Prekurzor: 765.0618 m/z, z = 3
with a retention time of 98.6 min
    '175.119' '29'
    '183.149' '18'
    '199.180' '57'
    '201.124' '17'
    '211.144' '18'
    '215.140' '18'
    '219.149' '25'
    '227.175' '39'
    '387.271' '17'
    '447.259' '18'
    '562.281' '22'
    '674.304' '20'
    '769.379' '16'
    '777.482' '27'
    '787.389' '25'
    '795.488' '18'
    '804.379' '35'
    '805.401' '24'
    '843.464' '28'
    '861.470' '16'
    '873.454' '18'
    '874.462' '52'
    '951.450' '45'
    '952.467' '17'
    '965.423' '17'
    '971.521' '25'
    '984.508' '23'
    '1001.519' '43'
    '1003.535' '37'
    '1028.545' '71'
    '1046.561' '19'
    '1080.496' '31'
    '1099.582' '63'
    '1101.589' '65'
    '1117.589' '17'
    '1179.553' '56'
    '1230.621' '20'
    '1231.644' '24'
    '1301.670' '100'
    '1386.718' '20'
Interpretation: FVQTESLPLVVEFNQDTAQK
Assignment confidence: 90%
Chemical formula: C103H161N25O34
Monoisotopic mass: 2292.1638 Da
Error: -0.1 ppm
Cleavages seen: 7 of 19
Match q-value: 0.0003
From protein: protein disulfide-isomerase (g.27572, A0A1B6FNJ8)
Protein positions: 225-244
Order not fixed by the main ion series: F1-L7, P8-V10, N14-Q15, T17-K20
Labelled peaks:
  219.149 a2
  447.259 y4
  562.281 y5
  674.304 b6-H2O
  787.389 b7-H2O
  804.379 y7
  805.401 b7
  951.450 y8
  1080.496 y9
  1179.553 y10

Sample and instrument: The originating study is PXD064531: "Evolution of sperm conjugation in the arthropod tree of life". Sample conditions: organism: Cuerna striata; material: spermatostyles (pooled from several males); extract: SDS-PAGE gel slice, in-gel tryptic digest; fraction: gel slice 3. Proteins were proteolysed with trypsin. Data acquired on Orbitrap Fusion Lumos.